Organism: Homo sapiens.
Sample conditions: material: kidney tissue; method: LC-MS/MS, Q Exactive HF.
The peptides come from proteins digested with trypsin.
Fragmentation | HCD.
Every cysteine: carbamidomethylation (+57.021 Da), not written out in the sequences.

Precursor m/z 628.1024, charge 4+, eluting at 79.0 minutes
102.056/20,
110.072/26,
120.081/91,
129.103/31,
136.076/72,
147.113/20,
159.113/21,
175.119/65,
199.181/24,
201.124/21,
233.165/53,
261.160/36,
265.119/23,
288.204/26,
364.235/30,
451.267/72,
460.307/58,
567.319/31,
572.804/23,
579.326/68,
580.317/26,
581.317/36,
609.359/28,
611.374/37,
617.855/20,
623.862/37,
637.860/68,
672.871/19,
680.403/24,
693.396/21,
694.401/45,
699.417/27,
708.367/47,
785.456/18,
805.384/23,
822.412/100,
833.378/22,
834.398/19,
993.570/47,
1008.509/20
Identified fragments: y1 175.119, y2 288.204, y3 451.267, y4 579.326, y5 708.367, y6 822.412, y8 1008.509, b3 364.235, b6 693.396, b10^2 581.317, b11^2 637.860, b12^2 694.401, y6-NH3 805.384, b10-NH3^2 572.804, b14-H2O^2 785.456, a2 199.181, int. LS 201.124, int. PENIL 567.319, int. PENILL 680.403, immonium E 102.056, immonium H 110.072, immonium Y 136.076
Possible identities:
1. IIHTDIKPENILLSVNEQYIR isolated at M+1 - high, 90%
Mods: none
Chemical formula: C113H186N30O34
Monoisotopic mass: 2507.3748 Da
Protein match: SRSF protein kinase 1 (SRPK1, Q96SB4)
Measured neutral mass: 2508.380 Da (M+1 peak)
Stretches of unproven order: I1-H3, T4-I6, K7-N10, S14-V15